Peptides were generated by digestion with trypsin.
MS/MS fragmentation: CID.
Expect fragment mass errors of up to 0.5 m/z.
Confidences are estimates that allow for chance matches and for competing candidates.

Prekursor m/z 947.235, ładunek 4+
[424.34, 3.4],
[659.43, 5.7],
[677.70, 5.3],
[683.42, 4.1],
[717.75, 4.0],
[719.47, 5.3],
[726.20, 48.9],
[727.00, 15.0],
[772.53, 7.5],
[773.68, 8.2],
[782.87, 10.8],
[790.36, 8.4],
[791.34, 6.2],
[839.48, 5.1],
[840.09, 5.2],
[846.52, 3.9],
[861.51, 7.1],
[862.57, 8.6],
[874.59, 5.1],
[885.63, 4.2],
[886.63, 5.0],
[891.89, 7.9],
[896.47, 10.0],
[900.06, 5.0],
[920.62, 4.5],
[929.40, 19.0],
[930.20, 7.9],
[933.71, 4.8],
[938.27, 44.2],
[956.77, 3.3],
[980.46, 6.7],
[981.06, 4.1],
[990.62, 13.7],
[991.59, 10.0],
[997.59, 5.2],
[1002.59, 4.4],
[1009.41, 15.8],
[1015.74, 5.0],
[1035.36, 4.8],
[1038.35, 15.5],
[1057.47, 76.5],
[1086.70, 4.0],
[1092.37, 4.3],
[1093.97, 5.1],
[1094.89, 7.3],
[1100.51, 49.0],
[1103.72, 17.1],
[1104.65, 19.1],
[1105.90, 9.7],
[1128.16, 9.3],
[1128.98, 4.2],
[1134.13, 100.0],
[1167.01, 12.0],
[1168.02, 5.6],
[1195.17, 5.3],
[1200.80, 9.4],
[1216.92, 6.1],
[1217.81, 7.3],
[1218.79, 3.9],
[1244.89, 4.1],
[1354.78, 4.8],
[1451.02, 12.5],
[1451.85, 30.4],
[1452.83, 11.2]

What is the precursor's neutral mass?
Using (m/z − 1.00728) × 4, the mass is 3784.911 Da.

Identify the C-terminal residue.
That is arginine (R).

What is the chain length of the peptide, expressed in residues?
The peptide is 35 residues long.

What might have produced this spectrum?
* GETVTEGSSSNAYAIK[Label:13C(6)15N(2)]DGVIYTHPINNYILNGITR[Label:13C(6)15N(4)], probability 99%

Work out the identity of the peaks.
683.42: y6
900.06: y15++
929.40: b19-NH3++ or b19-H2O++
938.27: b19++
1009.41: y27+++
1038.35: y28+++
1057.47: y29+++
1100.51: y30+++
1134.13: y31+++
1167.01: y32+++
1200.80: y33+++
1216.92: y21++
1354.78: b14

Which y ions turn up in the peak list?
y6, y15, y21, y27, y28, y29, y30, y31, y32 and y33.

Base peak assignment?
It is y31+++ at m/z 1134.13: the last 31 residues (TEGSSSNAYAIKDGVIYTHPINNYILNGITR), charge 3+.